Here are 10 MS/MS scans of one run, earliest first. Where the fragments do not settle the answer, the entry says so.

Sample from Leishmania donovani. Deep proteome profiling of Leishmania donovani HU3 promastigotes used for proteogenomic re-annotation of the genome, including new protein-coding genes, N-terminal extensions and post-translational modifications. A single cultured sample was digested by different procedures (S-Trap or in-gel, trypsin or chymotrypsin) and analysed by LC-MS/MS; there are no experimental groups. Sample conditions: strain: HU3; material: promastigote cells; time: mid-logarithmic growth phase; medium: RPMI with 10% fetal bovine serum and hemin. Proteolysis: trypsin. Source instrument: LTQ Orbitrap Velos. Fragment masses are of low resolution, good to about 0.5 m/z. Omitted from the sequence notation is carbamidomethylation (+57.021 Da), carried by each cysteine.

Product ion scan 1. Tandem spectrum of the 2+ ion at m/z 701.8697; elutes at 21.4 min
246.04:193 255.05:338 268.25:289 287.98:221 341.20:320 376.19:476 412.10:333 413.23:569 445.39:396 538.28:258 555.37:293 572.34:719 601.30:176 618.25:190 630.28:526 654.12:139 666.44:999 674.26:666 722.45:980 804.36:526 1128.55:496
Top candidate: none found

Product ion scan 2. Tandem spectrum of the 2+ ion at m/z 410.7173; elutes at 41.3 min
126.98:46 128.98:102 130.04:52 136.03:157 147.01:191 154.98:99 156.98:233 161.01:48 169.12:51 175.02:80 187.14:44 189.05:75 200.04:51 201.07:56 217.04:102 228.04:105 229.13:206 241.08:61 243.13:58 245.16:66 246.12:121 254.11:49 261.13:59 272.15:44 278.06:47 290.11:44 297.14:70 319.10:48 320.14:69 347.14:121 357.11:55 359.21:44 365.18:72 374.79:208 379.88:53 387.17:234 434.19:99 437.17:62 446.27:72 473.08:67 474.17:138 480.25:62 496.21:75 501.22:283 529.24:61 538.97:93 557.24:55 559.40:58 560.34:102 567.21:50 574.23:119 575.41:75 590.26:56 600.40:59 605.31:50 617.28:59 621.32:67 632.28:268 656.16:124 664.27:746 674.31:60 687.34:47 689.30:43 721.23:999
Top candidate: EMNSLVK (probable)
Mods: none
Formula: C34H61N9O12S
Peak identities: 147.01 = y1, 246.12 = y2, 359.21 = y3, 446.27 = y4, 560.34 = y5, 261.13 = b2, 128.98 = y1-H2O, 228.04 = y2-H2O, 229.13 = y2-NH3, 243.13 = b2-H2O, 357.11 = b3-H2O, 557.24 = b5-H2O, 656.16 = b6-H2O, 347.14 = a3

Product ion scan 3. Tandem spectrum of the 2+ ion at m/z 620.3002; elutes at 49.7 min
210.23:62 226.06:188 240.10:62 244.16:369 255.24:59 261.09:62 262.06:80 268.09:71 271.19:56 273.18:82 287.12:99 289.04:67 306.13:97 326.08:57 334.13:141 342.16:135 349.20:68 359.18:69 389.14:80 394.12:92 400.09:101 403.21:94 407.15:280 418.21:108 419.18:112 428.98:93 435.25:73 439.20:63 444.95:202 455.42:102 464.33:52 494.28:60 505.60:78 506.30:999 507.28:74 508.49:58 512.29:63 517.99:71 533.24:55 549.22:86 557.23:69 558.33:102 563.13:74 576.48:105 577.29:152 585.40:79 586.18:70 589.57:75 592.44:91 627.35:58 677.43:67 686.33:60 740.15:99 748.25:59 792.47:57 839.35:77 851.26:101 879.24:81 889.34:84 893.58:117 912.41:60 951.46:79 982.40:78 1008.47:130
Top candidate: unassigned

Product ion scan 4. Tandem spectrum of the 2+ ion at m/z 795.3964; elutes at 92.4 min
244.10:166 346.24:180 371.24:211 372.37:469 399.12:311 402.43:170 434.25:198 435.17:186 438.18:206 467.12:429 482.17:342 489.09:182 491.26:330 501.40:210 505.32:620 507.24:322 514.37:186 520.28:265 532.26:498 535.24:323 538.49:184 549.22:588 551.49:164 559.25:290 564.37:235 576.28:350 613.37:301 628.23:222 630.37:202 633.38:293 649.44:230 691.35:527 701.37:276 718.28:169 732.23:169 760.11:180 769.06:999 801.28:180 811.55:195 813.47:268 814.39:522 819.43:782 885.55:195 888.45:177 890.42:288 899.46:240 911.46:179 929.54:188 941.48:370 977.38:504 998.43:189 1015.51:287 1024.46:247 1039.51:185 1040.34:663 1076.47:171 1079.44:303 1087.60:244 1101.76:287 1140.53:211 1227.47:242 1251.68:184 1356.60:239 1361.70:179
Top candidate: VIDALTSAGADAASGDR (confident)
Mods: none
Formula: C64H108N20O27
Peak identities: 434.25 = y4, 505.32 = y5, 576.28 = y6, 691.35 = y7, 819.43 = y9, 890.42 = y10, 977.38 = y11, 399.12 = b4, 613.37 = b6, 899.46 = b10, 559.25 = y6-NH3, 371.24 = a4

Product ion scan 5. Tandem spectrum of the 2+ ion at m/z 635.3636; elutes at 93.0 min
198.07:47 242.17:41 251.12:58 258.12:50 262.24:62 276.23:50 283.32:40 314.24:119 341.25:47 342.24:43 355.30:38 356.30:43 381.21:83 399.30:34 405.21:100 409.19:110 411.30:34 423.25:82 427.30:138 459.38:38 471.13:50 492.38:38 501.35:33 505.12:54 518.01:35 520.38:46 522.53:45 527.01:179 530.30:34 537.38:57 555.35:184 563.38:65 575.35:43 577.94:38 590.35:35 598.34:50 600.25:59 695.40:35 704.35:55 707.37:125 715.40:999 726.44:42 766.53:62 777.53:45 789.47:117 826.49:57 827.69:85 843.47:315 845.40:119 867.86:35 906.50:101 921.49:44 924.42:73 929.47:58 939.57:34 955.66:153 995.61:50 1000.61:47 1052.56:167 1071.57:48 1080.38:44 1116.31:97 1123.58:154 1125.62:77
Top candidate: EALLQPEGVVSK (possible)
Peak identities: 715.40 = y7, 843.47 = y8, 314.24 = b3, 427.30 = b4, 555.35 = b5, 1123.58 = b11, 826.49 = y8-NH3, 939.57 = y9-NH3, 1052.56 = y10-NH3, 409.19 = b4-H2O, 537.38 = b5-H2O, 399.30 = a4

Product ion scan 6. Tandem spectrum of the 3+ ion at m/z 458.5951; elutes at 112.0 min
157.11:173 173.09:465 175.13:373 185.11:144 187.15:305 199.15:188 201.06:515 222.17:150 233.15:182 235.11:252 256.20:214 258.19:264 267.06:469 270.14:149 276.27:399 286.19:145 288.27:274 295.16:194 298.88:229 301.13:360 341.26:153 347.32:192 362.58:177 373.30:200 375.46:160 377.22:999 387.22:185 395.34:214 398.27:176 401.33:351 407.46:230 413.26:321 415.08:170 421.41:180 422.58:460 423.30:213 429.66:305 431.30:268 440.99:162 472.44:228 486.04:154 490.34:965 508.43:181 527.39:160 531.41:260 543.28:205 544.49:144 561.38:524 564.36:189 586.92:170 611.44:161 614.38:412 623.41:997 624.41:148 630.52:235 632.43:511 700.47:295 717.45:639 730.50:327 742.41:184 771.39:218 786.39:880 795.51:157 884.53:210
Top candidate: EKEELIAALTTR (confident)
Mods: none
Formula: C59H104N16O21
Peak identities: 175.13 = y1, 276.27 = y2, 377.22 = y3, 490.34 = y4, 561.38 = y5, 632.43 = y6, 373.30 = y7 2+, 429.66 = y8 2+, 258.19 = b2, 387.22 = b3, 742.41 = b6, 407.46 = b7 2+, 884.53 = b8, 157.11 = y1-H2O, 398.27 = b7-H2O 2+

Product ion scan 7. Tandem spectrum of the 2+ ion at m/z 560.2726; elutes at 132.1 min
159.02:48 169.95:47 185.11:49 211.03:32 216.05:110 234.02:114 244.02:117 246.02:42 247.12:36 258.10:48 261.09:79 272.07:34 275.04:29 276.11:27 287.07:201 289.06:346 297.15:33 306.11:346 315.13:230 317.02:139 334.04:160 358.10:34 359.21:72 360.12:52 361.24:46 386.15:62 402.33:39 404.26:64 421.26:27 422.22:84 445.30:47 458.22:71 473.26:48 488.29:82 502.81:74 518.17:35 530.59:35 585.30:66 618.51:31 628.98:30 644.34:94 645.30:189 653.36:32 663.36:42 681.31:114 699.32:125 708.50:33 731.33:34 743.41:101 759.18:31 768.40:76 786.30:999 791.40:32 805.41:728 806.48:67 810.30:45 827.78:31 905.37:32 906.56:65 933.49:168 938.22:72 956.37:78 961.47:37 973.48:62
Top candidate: WFSNYFQK (confident)
Mods: none
Formula: C56H70N12O13
Peak identities: 275.04 = y2, 422.22 = y3, 585.30 = y4, 699.32 = y5, 786.30 = y6, 933.49 = y7, 334.04 = b2, 421.26 = b3, 973.48 = b7, 258.10 = y2-NH3, 768.40 = y6-H2O, 518.17 = b4-NH3, 956.37 = b7-NH3, 306.11 = a2, 681.31 = b5-NH3 or y5-H2O

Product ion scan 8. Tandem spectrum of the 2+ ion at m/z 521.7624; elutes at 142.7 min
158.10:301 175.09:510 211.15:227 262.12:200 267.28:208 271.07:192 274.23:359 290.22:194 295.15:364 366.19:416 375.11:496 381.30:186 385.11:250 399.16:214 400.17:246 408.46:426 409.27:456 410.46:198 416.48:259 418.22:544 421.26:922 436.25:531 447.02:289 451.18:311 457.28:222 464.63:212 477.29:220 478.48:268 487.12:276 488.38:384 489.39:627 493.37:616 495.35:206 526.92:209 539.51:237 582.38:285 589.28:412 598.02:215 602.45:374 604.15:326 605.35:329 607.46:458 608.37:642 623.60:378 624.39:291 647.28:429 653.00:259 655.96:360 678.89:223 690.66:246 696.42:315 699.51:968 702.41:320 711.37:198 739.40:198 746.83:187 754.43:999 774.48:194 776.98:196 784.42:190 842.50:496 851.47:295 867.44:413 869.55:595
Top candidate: no reliable match

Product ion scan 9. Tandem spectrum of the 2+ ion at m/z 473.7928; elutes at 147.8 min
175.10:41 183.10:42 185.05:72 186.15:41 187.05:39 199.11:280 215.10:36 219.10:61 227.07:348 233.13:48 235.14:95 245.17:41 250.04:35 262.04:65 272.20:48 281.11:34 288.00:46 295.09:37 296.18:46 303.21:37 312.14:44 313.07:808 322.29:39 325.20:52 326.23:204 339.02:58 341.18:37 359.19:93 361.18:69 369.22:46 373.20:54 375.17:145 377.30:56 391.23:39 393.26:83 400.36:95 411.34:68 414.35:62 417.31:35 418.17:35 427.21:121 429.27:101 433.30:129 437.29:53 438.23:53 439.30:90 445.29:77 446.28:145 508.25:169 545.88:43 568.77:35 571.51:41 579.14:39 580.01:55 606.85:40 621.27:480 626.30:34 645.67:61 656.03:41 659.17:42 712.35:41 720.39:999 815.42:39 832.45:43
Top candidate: LLVIDAFR (confident)
Mods: none
Formula: C45H75N11O11
Peak identities: 175.10 = y1, 322.29 = y2, 393.26 = y3, 508.25 = y4, 621.27 = y5, 720.39 = y6, 227.07 = b2, 326.23 = b3, 439.30 = b4, 375.17 = y3-H2O, 815.42 = y7-H2O, 199.11 = a2, 411.34 = a4

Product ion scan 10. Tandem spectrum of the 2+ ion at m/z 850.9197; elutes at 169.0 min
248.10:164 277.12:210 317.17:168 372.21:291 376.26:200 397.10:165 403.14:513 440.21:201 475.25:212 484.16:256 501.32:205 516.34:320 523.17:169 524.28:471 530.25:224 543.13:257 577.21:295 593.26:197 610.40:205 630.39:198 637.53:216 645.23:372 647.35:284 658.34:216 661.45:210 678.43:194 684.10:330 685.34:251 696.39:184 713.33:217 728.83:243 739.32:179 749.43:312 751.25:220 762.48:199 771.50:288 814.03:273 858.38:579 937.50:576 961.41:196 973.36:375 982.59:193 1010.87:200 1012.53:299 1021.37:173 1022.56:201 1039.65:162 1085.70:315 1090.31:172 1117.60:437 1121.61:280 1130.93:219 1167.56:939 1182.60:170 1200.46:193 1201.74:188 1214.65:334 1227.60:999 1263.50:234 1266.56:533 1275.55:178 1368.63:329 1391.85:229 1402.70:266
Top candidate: DFATVDDYLHYLTK (likely)
Peak identities: 248.10 = y2, 524.28 = y4, 661.45 = y5, 937.50 = y7, 1167.56 = y9, 1266.56 = y10, 516.34 = b5-H2O, 1022.56 = b9-H2O